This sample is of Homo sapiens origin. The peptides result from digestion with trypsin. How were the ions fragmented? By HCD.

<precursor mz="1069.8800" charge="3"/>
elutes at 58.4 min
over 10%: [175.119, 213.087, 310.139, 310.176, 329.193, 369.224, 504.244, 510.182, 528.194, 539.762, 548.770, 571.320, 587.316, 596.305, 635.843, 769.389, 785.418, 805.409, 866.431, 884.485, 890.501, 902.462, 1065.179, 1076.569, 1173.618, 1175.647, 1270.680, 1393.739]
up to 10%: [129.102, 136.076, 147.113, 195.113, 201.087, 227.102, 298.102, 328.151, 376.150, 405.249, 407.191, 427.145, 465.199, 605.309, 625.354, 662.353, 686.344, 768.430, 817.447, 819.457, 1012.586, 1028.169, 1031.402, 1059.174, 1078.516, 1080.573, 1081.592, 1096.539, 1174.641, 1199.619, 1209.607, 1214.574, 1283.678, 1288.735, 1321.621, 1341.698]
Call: QDAETPPPPDPPAPETLLAPPPLPSTPDPPR (90%)
Modifications: none; Elemental formula: C145H223N35O47; Precursor mass error: +1.4 ppm; Explained intensity: 54%; Bond coverage: 10 of 30; From protein: Proline and serine-rich protein 2 (PROSER2, Q86WR7); Position in protein: 142-172; Taxon: Homo sapiens; Measured neutral mass: 3206.618 Da; Stretches of unproven order: Q1-P6, P7-D10, P11-L18, P22-L23, S25-D28
Fragment ions:
175.119 → y1
195.113 → PP internal
201.087 → AE internal
213.087 → PD internal
227.102 → PE internal
298.102 → b3-NH3
310.139 → PPD internal
328.151 → ETP internal
369.224 → y3
405.249 → PPPL internal
407.191 → PPPD internal
427.145 → b4-NH3
504.244 → PPPPD internal
528.194 → b5-NH3
587.316 → y11++
625.354 → PETLLA internal
635.843 → y12++
662.353 → y13-H2O++
769.389 → y7
866.431 → y8
1076.569 → y10
1080.573 → y21++
1173.618 → y11
1270.680 → y12
1283.678 → y25++
1341.698 → y13